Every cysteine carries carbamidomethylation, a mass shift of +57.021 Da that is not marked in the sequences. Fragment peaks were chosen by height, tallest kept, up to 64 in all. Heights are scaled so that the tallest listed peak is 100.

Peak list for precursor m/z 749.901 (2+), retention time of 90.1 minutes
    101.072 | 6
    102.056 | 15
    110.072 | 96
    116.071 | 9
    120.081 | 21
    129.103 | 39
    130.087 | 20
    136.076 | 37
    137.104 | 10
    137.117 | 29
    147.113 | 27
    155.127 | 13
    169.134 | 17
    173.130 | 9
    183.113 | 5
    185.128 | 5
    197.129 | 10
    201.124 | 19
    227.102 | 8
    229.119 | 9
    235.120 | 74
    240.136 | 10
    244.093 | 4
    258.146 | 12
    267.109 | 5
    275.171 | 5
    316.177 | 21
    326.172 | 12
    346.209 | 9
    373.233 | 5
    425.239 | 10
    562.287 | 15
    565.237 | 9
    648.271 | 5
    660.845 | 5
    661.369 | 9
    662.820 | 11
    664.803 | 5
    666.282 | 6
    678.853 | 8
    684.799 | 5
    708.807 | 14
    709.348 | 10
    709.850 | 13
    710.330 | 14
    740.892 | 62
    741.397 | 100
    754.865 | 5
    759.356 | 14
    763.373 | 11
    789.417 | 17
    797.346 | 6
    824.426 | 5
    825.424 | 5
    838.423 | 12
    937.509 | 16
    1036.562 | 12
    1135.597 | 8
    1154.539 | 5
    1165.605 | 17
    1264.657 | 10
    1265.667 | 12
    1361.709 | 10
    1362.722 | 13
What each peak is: 147.11: y1, 275.17: y2, 346.21: y3, 562.29: y5, 838.42: y7, 1036.56: y9, 1165.61: y10, 1264.66: y11, 1361.71: y12, 235.12: b2, 661.37: b6, 824.43: b7, 937.51: b8, 129.10: y1-H2O, 130.09: y1-NH3, 258.15: y2-NH3, 316.18: b3-H2O, 1135.60: b10-H2O, 740.89: precursor-H2O++, 741.40: precursor-NH3++, 169.13: int. PV-CO, 173.13: int. LS-CO, 183.11: int. LS-H2O, 197.13: int. PV, 201.12: int. LS, 229.12: int. VE, 326.17: int. PVE, 425.24: int. PVEV, 101.07: Imm-Q, 102.06: Imm-E, 110.07: Imm-H, 136.08: Imm-Y, 1265.67: y11 13C, 1362.72: y12 13C
Top hit: HPVEVVYLSEAQK
Probability correct: 0.99
Runners-up: none close
Mods: none
Chemical formula: C68H107N17O21
Calculated monoisotopic mass: 1497.7827 Da
Matched intensity: 72%
Protein match: Putative pre-mRNA-splicing factor ATP-dependent RNA helicase DHX32 (DHX32, Q7L7V1)
Protein positions: 241-253

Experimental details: Organism of origin: Homo sapiens. The sample was digested using trypsin. Spectra were acquired by HCD fragmentation.